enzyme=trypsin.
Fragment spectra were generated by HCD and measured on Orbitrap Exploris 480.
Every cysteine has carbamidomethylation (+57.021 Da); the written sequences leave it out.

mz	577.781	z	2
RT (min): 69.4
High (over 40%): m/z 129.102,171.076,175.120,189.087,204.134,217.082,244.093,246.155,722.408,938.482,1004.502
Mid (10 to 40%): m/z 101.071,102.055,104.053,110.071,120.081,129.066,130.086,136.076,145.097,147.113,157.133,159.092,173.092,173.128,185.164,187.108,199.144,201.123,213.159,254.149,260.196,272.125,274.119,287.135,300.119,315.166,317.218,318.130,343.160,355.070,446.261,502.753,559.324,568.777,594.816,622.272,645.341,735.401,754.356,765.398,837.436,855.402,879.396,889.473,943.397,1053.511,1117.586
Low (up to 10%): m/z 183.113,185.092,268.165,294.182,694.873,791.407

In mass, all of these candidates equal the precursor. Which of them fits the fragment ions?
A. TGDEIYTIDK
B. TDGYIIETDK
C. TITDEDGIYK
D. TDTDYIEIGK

D
How many b and y ions match? 2 for A, 4 for B, 2 for C and 10 for D.

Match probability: 99%
Peaks accounted for: Imm-E at 102.055; y1-H2O at 129.102; y1-NH3 at 130.086; Imm-Y at 136.076; y1 at 147.113; y2-NH3 at 187.108; a2 at 189.087; y2 at 204.134; b2 at 217.082; b3-H2O at 300.119; y3 at 317.218; b3 at 318.130; y4 at 446.261; precursor-H2O 2+ at 568.777; y6 at 722.408; y7 at 837.436; y8 at 938.482; y9 at 1053.511